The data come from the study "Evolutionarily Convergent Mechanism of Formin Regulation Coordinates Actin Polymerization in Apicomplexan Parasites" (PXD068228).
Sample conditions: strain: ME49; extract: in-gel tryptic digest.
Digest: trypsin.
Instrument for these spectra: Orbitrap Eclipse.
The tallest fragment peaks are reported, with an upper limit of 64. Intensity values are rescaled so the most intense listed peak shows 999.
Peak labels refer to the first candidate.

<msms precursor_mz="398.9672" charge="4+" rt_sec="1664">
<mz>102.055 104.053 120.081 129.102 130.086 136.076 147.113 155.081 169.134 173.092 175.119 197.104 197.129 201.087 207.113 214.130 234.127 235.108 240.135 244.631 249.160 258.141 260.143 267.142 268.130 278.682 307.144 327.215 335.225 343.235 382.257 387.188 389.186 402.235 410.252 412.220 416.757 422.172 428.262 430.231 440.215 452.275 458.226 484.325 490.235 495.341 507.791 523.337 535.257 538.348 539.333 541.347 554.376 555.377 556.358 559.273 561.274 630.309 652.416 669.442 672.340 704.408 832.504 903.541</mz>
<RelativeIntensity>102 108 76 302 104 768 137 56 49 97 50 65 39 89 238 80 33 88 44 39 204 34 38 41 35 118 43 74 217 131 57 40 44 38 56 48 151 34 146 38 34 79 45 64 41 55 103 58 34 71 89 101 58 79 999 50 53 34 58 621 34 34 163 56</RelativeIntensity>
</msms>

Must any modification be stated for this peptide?
No.

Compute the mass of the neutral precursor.
1591.840 Da, the result of (m/z minus 1.00728) times 4.

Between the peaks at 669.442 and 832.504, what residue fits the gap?
The distance between the peaks is 163.062, which fits the residue mass of tyrosine (Y), 163.063.

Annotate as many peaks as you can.
147.113,y1
343.235,y3
556.358,y5
278.682,y5²⁺
669.442,y6
335.225,y6²⁺
832.504,y7
416.757,y7²⁺
903.541,y8
452.275,y8²⁺
260.143,b2
389.186,b3
490.235,b4
561.274,b5
129.102,y1-H2O
130.086,y1-NH3
539.333,y5-NH3
652.416,y6-NH3
507.791,y9-H2O²⁺
155.081,internal TA-H2O
169.134,internal PV-CO
173.092,internal TA
197.129,internal PV
201.087,internal AE
207.113,internal AY-CO
214.130,internal GR
235.108,internal AY
327.215,internal IGR
410.252,internal GRPV
430.231,internal KETA
102.055,imm E
104.053,imm M
136.076,imm Y

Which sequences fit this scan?
#1 MKETAEAYIGRPVK 0.99

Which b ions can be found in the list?
b2, b3, b4 and b5.

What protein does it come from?
Heat shock protein (TGME49_251780, A0A125YYP6), residues 228 to 241.

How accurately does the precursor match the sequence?
Against the calculated m/z of 398.9671, the error is +0.3 ppm.

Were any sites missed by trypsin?
Count: 1. Location: after K2.